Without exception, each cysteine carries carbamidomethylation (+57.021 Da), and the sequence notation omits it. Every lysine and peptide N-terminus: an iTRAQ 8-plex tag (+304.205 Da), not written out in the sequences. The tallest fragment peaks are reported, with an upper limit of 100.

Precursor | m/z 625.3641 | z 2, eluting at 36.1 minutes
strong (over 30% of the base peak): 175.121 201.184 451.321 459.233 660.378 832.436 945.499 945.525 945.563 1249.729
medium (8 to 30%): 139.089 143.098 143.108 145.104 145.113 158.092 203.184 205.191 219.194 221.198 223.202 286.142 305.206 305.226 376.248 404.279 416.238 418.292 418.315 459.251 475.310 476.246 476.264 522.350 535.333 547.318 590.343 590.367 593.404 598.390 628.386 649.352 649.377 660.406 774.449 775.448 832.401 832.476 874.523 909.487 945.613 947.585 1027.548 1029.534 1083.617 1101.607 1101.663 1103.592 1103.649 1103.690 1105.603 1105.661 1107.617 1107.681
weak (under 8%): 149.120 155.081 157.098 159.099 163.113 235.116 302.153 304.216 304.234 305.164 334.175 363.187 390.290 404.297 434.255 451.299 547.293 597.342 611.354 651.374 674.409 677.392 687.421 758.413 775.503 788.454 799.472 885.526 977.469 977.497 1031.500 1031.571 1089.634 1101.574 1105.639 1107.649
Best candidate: LGDLAPGFR
ID confidence: secure
Precursor error: +0.3 ppm | Cleavages seen: 6 of 8 | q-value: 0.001 | Organism: Felis catus
Fragment annotation:
y6 660.378
y4-NH3 459.233
y8 832.436
y1 175.121
b3 590.343
b1 418.292
y4 476.264
y1-NH3 158.092
b2 475.310
b5 774.449
y5 547.293
y2-NH3 305.164

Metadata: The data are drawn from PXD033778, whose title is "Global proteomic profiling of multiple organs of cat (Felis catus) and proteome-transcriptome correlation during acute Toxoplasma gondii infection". Organism of origin: Felis catus. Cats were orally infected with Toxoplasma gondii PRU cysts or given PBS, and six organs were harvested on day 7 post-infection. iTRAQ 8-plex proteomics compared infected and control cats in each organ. Recorded for this sample: time: 7 days post-infection. The protease here was trypsin. Note that the instrument was TripleTOF 5600.